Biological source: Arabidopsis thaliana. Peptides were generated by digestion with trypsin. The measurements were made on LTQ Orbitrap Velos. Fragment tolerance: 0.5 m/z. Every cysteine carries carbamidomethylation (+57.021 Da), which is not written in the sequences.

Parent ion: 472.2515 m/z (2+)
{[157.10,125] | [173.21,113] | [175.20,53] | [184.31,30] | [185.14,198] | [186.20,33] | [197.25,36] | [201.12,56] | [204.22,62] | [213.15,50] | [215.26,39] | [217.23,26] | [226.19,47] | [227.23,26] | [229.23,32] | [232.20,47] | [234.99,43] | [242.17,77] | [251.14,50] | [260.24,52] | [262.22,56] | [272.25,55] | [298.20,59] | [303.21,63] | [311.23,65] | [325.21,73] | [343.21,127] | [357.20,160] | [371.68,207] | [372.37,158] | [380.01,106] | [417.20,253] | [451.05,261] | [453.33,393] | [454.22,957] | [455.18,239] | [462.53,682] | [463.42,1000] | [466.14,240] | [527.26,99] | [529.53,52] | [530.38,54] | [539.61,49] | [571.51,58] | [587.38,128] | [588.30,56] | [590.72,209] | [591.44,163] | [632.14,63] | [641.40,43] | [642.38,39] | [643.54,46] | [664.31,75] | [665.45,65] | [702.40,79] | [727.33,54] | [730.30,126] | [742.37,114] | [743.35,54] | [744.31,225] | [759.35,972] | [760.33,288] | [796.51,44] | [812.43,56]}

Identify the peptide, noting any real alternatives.
ALGS[+27.9949]GLNAGR
Assignment confidence: 90%

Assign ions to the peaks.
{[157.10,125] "a2 or y1-H2O" | [173.21,113] "unassigned" | [175.20,53] "y1" | [184.31,30] "unassigned" | [185.14,198] "b2" | [186.20,33] "unassigned" | [197.25,36] "unassigned" | [201.12,56] "unassigned" | [204.22,62] "unassigned" | [213.15,50] "unassigned" | [215.26,39] "unassigned" | [217.23,26] "unassigned" | [226.19,47] "unassigned" | [227.23,26] "unassigned" | [229.23,32] "unassigned" | [232.20,47] "y2" | [234.99,43] "unassigned" | [242.17,77] "b3" | [251.14,50] "unassigned" | [260.24,52] "unassigned" | [262.22,56] "unassigned" | [272.25,55] "unassigned" | [298.20,59] "unassigned" | [303.21,63] "y3" | [311.23,65] "unassigned" | [325.21,73] "unassigned" | [343.21,127] "unassigned" | [357.20,160] "b4" | [371.68,207] "unassigned" | [372.37,158] "unassigned" | [380.01,106] "unassigned" | [417.20,253] "y4" | [451.05,261] "unassigned" | [453.33,393] "unassigned" | [454.22,957] "unassigned" | [455.18,239] "unassigned" | [462.53,682] "unassigned" | [463.42,1000] "prec-H2O^2+" | [466.14,240] "unassigned" | [527.26,99] "b6" | [529.53,52] "unassigned" | [530.38,54] "y5" | [539.61,49] "unassigned" | [571.51,58] "unassigned" | [587.38,128] "y6" | [588.30,56] "y6 iso1" | [590.72,209] "unassigned" | [591.44,163] "unassigned" | [632.14,63] "unassigned" | [641.40,43] "b7" | [642.38,39] "unassigned" | [643.54,46] "unassigned" | [664.31,75] "unassigned" | [665.45,65] "unassigned" | [702.40,79] "y7" | [727.33,54] "unassigned" | [730.30,126] "unassigned" | [742.37,114] "y8-NH3" | [743.35,54] "y8-NH3 iso1" | [744.31,225] "unassigned" | [759.35,972] "y8" | [760.33,288] "y8 iso1" | [796.51,44] "unassigned" | [812.43,56] "unassigned"}

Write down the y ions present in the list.
y1, y2, y3, y4, y5, y6, y7 and y8.

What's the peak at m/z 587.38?
Ion: y6. m/z: 587.38. Corresponds to the last 6 residues (GLNAGR), charge 1+.

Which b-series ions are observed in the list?
b2, b3, b4, b6 and b7.